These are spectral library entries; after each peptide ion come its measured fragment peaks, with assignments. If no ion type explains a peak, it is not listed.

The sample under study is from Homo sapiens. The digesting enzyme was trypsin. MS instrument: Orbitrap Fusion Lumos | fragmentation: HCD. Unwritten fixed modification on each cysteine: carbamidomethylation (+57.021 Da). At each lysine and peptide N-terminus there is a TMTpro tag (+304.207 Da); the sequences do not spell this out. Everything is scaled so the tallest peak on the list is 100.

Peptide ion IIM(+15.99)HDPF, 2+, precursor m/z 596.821
<pre>
  110.071 : 32 immonium H
  120.081 : 2 immonium F
  166.086 : 3 y1
  185.092 : 9 internal DP-CO
  213.087 : 5 internal DP
  253.093 : 32 internal HD
  263.139 : 100 y2
  285.101 : 3 internal M(+15.99)H
  305.214 : 6 whole tag
  378.166 : 10 y3
  390.304 : 17 a1
  400.128 : 7 internal M(+15.99)HD
  408.242 : 11 b4++
  418.299 : 50 b1
  465.756 : 62 b5++
  503.388 : 11 a2
  513.212 : 5 internal IM(+15.99)HD
  515.224 : 3 y4
  531.383 : 61 b2
  564.822 : 6 precursor-CH4SO++
  614.420 : 43 b3-CH4SO
  678.418 : 44 b3
  751.479 : 6 b4-CH4SO
  787.482 : 3 a4
  815.476 : 5 b4
  866.505 : 39 b5-CH4SO
  930.503 : 14 b5
</pre>
Match confidence: high

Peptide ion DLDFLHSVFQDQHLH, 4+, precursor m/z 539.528
<pre>
  110.071 : 100 immonium H
  120.081 : 97 immonium F
  156.077 : 59 y1
  207.088 : 6 internal HS-H2O
  225.098 : 11 internal HS
  229.118 : 5 internal LD
  244.093 : 6 internal QD
  251.150 : 34 y2-H2O
  259.129 : 28 y4-NH3++
  269.161 : 22 y2
  276.134 : 5 internal FQ
  379.207 : 6 internal QHL
  381.151 : 18 internal DQH
  406.219 : 18 y3
  416.534 : 10 y10+++
  420.241 : 37 b1
  462.719 : 7 y7++
  494.236 : 11 internal DQHL
  516.267 : 5 y4-H2O
  517.251 : 16 y4-NH3
  523.285 : 29 b6++
  533.325 : 16 b2
  534.278 : 5 y4
  557.796 : 55 b7-H2O++
  566.801 : 50 b7++
  607.331 : 38 b8-H2O++
  616.335 : 14 b8++
  624.299 : 15 y10++
  648.352 : 85 b3
  649.305 : 15 y5
  689.869 : 11 b9++
  760.336 : 10 y6-NH3
  767.424 : 11 a4
  777.359 : 7 y6
  795.420 : 54 b4
  811.412 : 6 b11++
  811.913 : 7 b11++ M+1
  880.509 : 8 a5
  908.504 : 58 b5
  924.432 : 12 y7
  1023.492 : 5 y8
  1110.533 : 11 y9
</pre>
Match confidence: high

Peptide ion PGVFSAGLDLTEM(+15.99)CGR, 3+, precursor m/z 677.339
<pre>
  120.081 : 41 immonium F
  143.118 : 6 internal GL-CO
  158.092 : 2 y1-NH3
  159.076 : 4 internal SA
  171.113 : 4 internal GL
  175.119 : 4 y1
  201.123 : 8 internal LD-CO
  216.098 : 6 internal SAG
  217.097 : 17 internal FS-H2O
  229.118 : 5 internal LD
  232.140 : 5 y2
  235.108 : 2 internal FS
  286.139 : 8 internal GLD
  305.214 : 5 whole tag
  357.177 : 5 internal AGLD
  375.144 : 3 y3-NH3
  392.171 : 11 y3
  459.289 : 30 b2
  475.208 : 10 y4-CH4SO
  530.363 : 20 a3
  539.206 : 9 y4
  558.358 : 100 b3
  604.251 : 18 y5-CH4SO
  668.249 : 18 y5
  705.299 : 30 y6-CH4SO
  705.426 : 35 b4
  764.461 : 2 a5
  769.297 : 30 y6
  774.447 : 22 b5-H2O
  792.458 : 18 b5
  818.382 : 24 y7-CH4SO
  845.486 : 4 b6-H2O
  863.495 : 10 b6
  882.381 : 12 y7
  920.517 : 37 b7
  933.410 : 35 y8-CH4SO
  979.397 : 3 y8-H2O
  997.408 : 23 y8
  1033.602 : 4 b8
  1046.495 : 5 y9-CH4SO
  1103.515 : 18 y10-CH4SO
  1110.493 : 4 y9
  1148.628 : 12 b9
  1167.514 : 10 y10
  1174.551 : 4 y11-CH4SO
  1261.582 : 4 y12-CH4SO
  1325.584 : 2 y12
</pre>
Match confidence: high

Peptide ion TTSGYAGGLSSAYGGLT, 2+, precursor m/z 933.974
<pre>
  136.076 : 17 immonium Y
  215.139 : 6 y2-H2O
  221.092 : 5 internal GY
  228.134 : 4 internal GGL
  233.149 : 4 y2
  272.160 : 6 y3-H2O
  278.113 : 19 internal YGG
  329.182 : 8 y4-H2O
  349.151 : 3 internal GYAG
  391.198 : 4 internal YGGL
  406.262 : 7 b1
  492.245 : 4 y5-H2O
  507.310 : 10 b2
  510.256 : 3 y5
  576.332 : 3 b3-H2O
  594.343 : 6 b3
  651.364 : 17 b4
  786.435 : 12 a5
  814.426 : 43 b5
  857.467 : 3 a6
  885.464 : 50 b6
  942.485 : 23 b7
  999.506 : 100 b8
  1084.595 : 12 a9
  1112.590 : 34 b9
  1181.611 : 5 b10-H2O
  1199.621 : 16 b10
  1258.657 : 3 a11
  1268.643 : 12 b11-H2O
  1286.654 : 12 b11
  1329.695 : 4 a12
  1339.679 : 10 b12-H2O
  1357.690 : 14 b12
  1520.756 : 3 b13
  1634.796 : 3 b15
</pre>
Match confidence: high